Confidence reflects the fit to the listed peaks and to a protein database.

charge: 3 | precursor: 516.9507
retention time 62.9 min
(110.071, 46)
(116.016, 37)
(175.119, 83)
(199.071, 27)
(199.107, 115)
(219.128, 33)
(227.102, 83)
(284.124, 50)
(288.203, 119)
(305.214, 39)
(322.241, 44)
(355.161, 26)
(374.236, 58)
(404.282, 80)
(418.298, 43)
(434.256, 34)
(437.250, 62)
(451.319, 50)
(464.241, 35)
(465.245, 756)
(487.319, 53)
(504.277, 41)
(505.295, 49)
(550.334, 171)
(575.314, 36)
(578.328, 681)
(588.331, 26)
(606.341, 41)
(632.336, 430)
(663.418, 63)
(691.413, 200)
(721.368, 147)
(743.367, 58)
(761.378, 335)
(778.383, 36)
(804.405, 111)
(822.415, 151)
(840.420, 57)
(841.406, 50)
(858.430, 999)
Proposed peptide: (tmtpro)-C(cam)LLPEGASELR (99%)
Chemical formula: C60[13C]7H114N16[15N]2O21S
Theoretical neutral mass: 1547.8302 Da
Error: +0.0 ppm
Share of listed intensity explained: 80%
Organism: Rattus norvegicus
Observed mass: 1547.830 Da
Annotation:
y1 175.119
internal PE-CO 199.107
internal PE 227.102
internal PEG 284.124
y2 288.203
cleaved tag 305.214
internal PEGA 355.161
a1 437.250
b1 465.245
y4 504.277
a2 550.334
y5 575.314
b2 578.328
y6 632.336
a3 663.418
b3 691.413
y7-H2O 743.367
y7 761.378
y8-H2O 840.420
y8-NH3 841.406
y8 858.430

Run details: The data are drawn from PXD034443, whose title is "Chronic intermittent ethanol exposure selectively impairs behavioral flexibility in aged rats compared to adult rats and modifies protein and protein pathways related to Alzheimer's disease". Species of origin: Rattus norvegicus. Experimental condition: material: hippocampus; time: young adult (8 weeks old at start); tmt mix: ethanol gavage and water gavage rats; fraction: 23. Proteins were cut into peptides with trypsin. The instrument used was Q Exactive HF.